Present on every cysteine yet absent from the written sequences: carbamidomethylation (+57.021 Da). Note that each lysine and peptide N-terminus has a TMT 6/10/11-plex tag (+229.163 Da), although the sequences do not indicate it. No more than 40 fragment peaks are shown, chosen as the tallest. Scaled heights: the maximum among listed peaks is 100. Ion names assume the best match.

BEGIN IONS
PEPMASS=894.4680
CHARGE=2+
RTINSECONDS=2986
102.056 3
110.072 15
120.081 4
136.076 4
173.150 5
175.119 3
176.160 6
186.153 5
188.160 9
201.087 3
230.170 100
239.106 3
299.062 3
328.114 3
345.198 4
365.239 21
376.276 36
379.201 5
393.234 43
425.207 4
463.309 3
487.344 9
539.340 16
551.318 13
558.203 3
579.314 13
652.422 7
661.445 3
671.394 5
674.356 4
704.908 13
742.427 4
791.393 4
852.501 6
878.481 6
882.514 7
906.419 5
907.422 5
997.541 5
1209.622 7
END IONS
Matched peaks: Imm-E = 102.056, Imm-Y = 136.076, intact tag = 230.170, internal PDD = 328.114, a1 = 365.239, y1 = 376.276, b1 = 393.234, y2 = 539.340, a2 = 551.318, internal PDDTE = 558.203, b2 = 579.314, y3 = 652.422, b4 = 791.393, y5 = 882.514, b5 = 906.419, b5 13C = 907.422, y6 = 997.541, y8 = 1209.622
ID: YWPDDTEIYK [almost certain, 99%]
Modified residues: only the fixed ones
Formula: C79[13C]8H124N14[15N]2O24
Calculated monoisotopic mass: 1786.9183 Da
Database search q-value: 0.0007
From protein: Receptor-type tyrosine-protein phosphatase mu (Ptprm, P28828)
Order not shown by the fragments: P3-D4, T6-E7

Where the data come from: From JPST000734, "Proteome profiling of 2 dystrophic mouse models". Taxonomy: Mus musculus. Recorded for this sample: strain: C57BL/6 background; material: tibialis anterior muscle; health: mixed: healthy and Duchenne muscular dystrophy models; time: 80 weeks of age; multiplexed genotypes: wild type, mdx, mdx52 (3 mice each); fraction: IEF fraction 19. Peptides were produced with trypsin as the protease. Mass spectrometer: Q Exactive. Fragmentation method: HCD.